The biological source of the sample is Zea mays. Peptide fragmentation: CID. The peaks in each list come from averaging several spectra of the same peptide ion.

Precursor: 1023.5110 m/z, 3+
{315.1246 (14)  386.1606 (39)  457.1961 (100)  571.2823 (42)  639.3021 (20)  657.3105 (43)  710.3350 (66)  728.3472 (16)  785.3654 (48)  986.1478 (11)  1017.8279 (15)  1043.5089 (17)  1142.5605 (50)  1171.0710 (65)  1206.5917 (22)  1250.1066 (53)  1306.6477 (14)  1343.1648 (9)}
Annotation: y19++ = 1043.51, y21++ +PT = 1142.56, y22++ +G = 1171.07, y23++ +A = 1206.59, y24++ +S = 1250.11, y25++ +I = 1306.65, b4 = 315.12, b5 +A = 386.16, b6 +A = 457.20, b8 +IS = 657.31, b9 +A = 728.35, b10 +G = 785.37, b8-H2O = 639.30, b9-H2O = 710.34, precursor-NH3+++ = 1017.83
Proposed peptide: [+42.0106]-ASGGAAISAGPTPPSATASSVEWHQRPPNPK
Reliability: 0.90
Formula: C133H206N40O44
Calculated mass: 3067.5112 Da
Intensity explained: 90%
Order not fixed by the main ion series: A1-G4, P11-T12, P13-K31